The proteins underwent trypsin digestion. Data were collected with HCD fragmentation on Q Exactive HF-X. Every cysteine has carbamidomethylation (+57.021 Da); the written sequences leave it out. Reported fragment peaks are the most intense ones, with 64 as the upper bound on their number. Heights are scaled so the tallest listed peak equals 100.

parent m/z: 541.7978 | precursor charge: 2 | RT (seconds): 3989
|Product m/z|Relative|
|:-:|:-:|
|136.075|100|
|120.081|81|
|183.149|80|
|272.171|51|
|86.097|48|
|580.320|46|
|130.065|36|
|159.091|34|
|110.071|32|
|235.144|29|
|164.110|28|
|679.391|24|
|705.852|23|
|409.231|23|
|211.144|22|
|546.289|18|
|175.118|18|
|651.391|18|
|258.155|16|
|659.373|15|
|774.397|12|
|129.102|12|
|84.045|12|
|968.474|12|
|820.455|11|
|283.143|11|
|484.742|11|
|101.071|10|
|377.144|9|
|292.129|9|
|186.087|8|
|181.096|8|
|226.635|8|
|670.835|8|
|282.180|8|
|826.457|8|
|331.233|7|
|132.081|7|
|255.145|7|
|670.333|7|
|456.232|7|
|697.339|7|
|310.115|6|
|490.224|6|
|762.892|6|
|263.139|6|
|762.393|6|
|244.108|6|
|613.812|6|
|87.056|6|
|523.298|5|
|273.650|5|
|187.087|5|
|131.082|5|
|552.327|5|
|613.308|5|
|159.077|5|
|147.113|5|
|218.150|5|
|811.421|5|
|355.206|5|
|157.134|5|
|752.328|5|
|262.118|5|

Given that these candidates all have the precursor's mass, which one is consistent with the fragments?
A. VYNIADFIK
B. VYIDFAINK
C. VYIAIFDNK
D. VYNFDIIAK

The answer is D. The counts of b and y ions that match are 3 for A, 3 for B, 3 for C and 5 for D.

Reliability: 0.95
Peak labels: {"imm. L/I": 86.097, "imm. N": 87.056, "imm. F": 120.081, "y1-H2O": 129.102, "imm. Y": 136.075, "y1": 147.113, "y2": 218.150, "a2": 235.144, "b2": 263.139, "y3": 331.233, "NFD internal": 377.144, "y7": 820.455}
Apparently also in the isolation window: RTPPAGVFYQGWSATPIANGSLGHDIHHPR, 6+, precursor 540.78. Ions: y1 175.118, b2 258.155, y2 272.171, b3 355.206, y3 409.231, b5 523.298, y4 546.289, b6 580.320, y5 659.373, b7 679.391, y6 774.397, b8 826.457, y8 968.474